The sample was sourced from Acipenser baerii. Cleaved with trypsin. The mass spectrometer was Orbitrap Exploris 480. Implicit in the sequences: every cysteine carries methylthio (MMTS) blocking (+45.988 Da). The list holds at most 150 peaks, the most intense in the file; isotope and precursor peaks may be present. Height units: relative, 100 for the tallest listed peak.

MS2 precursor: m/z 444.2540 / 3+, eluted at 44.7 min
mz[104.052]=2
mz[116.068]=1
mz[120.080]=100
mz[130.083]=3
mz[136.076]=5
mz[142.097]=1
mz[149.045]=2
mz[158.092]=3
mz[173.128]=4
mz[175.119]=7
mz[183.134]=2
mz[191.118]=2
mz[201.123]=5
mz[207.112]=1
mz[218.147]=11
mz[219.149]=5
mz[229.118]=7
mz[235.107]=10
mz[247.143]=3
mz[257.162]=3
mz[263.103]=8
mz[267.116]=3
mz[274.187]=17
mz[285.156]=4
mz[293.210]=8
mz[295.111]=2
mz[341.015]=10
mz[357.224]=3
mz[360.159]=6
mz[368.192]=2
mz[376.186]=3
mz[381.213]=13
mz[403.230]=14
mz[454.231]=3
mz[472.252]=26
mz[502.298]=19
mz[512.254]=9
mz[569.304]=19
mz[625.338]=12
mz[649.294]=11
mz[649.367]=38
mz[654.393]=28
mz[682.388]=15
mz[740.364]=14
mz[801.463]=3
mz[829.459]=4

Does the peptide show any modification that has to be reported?
No modification to report.

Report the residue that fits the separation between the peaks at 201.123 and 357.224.
A difference of 156.101 is observed; it matches arginine (R), residue mass 156.101.

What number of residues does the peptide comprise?
11 amino acid residues.

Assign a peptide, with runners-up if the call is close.
SLRDPIFVEVR
Conf.: 0.99
Alternative assignments: none close

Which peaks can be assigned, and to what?
imm(F) 120.080
y1-NH3 158.092
a2 173.128
y1 175.119
b2 201.123
int FV-CO 219.149
int VE 229.118
int FV 247.143
y2-NH3 257.162
y2 274.187
b5^2+ 285.156
b3 357.224
int FVE 376.186
y3 403.230
b4 472.252
y4 502.298
b5 569.304
y5 649.367
a6 654.393
b6 682.388
a7 801.463
b7 829.459

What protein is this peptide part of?
Zona pellucida sperm-binding protein 4-like (Zp4, A0AAD8CQM3, Acipenser oxyrinchus), residues 346 to 356.

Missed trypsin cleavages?
Missed sites: 1, after R3.

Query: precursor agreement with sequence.
m/z (calc) = 444.2541; error = -0.2 ppm.